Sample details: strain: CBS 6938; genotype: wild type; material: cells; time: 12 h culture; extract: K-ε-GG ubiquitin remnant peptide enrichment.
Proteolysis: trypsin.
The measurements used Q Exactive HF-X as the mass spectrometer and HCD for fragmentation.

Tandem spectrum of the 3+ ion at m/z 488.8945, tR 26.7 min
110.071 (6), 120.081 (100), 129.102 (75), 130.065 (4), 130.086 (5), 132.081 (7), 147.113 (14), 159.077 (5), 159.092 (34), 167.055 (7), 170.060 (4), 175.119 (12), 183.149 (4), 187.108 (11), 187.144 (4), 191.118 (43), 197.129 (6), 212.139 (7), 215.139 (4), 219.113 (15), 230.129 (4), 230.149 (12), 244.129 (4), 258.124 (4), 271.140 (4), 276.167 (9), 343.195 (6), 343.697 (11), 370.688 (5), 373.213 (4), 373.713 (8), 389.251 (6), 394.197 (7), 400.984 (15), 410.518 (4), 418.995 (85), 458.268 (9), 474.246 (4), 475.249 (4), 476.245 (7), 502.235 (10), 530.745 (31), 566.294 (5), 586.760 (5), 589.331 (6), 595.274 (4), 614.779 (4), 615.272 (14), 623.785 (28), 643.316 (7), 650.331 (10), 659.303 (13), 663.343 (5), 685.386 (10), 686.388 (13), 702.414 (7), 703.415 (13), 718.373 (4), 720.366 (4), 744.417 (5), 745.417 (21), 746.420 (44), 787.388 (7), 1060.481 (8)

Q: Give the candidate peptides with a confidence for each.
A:
* FAWGSEHC(+57.02)TK(+114.04)K	99%

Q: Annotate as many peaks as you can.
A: 120.081: imm. F, 129.102: y1-H2O, 191.118: a2, 159.092: imm. W, 530.745: y8++, 623.785: y9++, 219.113: b2, 147.113: y1, 615.272: y9-NH3++, 659.303: y10++, 502.235: y7++, 650.331: y4, 1060.481: y8, 787.388: y5, 394.197: y5++, 110.071: imm. H, 389.251: y2, 130.086: y1-NH3, 230.129: internal AW-CO, 258.124: internal AW, 614.779: y9-H2O++

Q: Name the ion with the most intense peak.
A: mz=120.081; ion=imm. F; description=the immonium ion of phenylalanine

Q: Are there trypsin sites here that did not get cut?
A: No missed sites.

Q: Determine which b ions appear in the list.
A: b2.

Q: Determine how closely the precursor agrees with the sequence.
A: Against the calculated m/z of 488.8945, the error is +0.1 ppm.